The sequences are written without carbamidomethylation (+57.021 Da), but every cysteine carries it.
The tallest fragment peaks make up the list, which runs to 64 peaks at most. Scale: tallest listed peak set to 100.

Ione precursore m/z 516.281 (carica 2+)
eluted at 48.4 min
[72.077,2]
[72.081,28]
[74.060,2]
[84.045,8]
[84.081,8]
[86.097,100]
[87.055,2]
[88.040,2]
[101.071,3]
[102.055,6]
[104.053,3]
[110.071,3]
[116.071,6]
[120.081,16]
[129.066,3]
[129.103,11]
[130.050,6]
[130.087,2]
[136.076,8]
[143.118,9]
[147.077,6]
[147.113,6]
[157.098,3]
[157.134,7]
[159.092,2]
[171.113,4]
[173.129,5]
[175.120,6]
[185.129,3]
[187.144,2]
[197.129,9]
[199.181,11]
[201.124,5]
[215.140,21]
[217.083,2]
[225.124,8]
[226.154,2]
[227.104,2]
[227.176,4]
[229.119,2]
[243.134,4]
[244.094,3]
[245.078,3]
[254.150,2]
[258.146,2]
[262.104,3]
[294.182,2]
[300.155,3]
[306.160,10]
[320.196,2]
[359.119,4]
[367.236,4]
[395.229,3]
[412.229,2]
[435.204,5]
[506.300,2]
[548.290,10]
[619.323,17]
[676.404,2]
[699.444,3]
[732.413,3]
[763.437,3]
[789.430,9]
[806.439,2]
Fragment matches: 175.12 y1 +R, 306.16 y2 +M, 435.20 y3 +E, 548.29 y4 +L, 619.32 y5 +A, 732.41 y6 +L, 789.43 y7 +G, 243.13 b2 +EL, 300.16 b3 +G, 225.12 b2-H2O, 395.23 b4-H2O, 102.06 a1, 215.14 a2, 143.12 int LG-CO, 157.13 int LA-CO, 171.11 int LG, 185.13 int LA, 84.05 imm(E-H2O), 86.10 imm(L/I), 104.05 imm(M)
Top hit: ELGLALEMR (very strong)
Calculated monoisotopic mass: 1030.5481 Da
Share of listed intensity explained: 54%

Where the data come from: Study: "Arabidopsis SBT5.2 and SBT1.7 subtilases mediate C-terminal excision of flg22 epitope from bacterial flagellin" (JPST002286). Recorded for this sample: organism: Arabidopsis thaliana; strain: Columbia; material: submerged culture medium; genotype: wild type; medium: B5 liquid medium with 1% sucrose; extract: Lys-C/trypsin digest. The proteins had been digested by trypsin. Data were collected with HCD fragmentation on Q Exactive.